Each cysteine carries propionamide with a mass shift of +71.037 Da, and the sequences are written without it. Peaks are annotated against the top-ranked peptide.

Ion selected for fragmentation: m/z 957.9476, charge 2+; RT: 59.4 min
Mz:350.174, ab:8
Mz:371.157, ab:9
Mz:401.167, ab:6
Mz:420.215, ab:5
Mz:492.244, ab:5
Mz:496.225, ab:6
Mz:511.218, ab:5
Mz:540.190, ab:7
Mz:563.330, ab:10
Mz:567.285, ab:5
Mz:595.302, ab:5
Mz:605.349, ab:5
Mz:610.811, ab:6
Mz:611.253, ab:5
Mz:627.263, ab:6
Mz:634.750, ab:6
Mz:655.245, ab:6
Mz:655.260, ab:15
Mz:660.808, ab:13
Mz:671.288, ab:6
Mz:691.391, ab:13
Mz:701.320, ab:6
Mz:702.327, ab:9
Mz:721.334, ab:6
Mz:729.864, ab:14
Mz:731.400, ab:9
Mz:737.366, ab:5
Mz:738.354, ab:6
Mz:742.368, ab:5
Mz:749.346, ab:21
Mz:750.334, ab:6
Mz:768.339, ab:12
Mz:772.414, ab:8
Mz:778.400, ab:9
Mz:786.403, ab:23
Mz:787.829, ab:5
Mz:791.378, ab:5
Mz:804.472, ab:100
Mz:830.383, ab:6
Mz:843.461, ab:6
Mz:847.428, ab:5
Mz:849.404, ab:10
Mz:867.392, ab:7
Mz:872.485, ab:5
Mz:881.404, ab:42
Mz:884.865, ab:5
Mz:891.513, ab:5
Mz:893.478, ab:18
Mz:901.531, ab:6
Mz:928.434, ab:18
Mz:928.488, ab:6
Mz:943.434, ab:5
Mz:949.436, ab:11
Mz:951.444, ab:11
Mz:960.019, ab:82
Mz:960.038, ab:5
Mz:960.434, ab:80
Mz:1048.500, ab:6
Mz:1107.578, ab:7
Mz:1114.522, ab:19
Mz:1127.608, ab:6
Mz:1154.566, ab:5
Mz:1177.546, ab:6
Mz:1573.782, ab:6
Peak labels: {"b4": 401.17, "y4": 420.22, "y13++": 701.32, "b7": 738.35, "y8": 749.35, "y16-NH3++": 849.40, "b8": 867.39, "prec-NH3++": 949.44, "y10": 1048.50, "y11": 1177.55}
Proposed peptide: AEEAISHEWISGNAASDK
Match confidence: likely, 65%
Other possibilities: another sequence or form (long shot, 35%)
Measured neutral mass: 1913.881 Da

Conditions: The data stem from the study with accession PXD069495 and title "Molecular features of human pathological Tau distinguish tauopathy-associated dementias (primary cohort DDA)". Sample species: Homo sapiens. The sample: material: cerebral cortex; clinical group: chronic traumatic encephalopathy; extract: sarkosyl-insoluble fraction. Protein digestion was performed with trypsin. The mass spectrometer was timsTOF Pro.